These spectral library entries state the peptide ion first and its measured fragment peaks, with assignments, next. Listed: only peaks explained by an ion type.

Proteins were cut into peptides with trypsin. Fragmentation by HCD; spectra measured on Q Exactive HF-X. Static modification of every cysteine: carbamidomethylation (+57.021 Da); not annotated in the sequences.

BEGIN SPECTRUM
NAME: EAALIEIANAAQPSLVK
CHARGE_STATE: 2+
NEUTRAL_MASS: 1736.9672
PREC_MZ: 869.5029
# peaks
129.10/0.06 y(1)-H2O|130.09/0.06 y(1)-NH3|147.11/0.14 y(1)|173.13/0.07 internal SL-CO
185.13/0.05 internal AL|199.18/0.06 internal LI-CO|201.09/0.13 b(2)|201.12/0.05 internal SL
226.12/0.10 internal QP|227.18/0.06 internal LI|243.14/0.10 internal IE|246.18/0.08 y(2)
254.12/0.12 b(3)-H2O|256.17/0.07 internal AAL|272.13/0.67 b(3)|298.18/0.06 internal PSL
314.18/0.09 internal EIA|356.22/0.09 internal LIE|357.22/0.23 a(4)|359.27/0.05 y(3)
367.20/0.22 b(4)-H2O|369.26/0.11 internal AALI|385.21/0.61 b(4)|397.25/0.08 internal PSLV
427.26/0.12 internal ALIE|470.31/0.11 a(5)|480.29/0.13 b(5)-H2O|498.30/0.23 b(5)
543.36/1.00 y(5)|599.35/0.05 a(6)|609.33/0.10 b(6)-H2O|627.34/0.32 b(6)
654.40/0.12 y(6)-NH3|671.42/0.10 y(6)|740.43/0.08 b(7)|742.46/0.25 y(7)
813.50/0.14 y(8)|927.54/0.42 y(9)|996.54/0.10 b(10)|998.58/0.68 y(10)
1111.66/0.35 y(11)|1222.69/0.05 y(12)-H2O|1223.70/0.07 y(12)-H2O isotope|1240.71/0.64 y(12)
1353.79/0.27 y(13)
END SPECTRUM
P(correct): 99%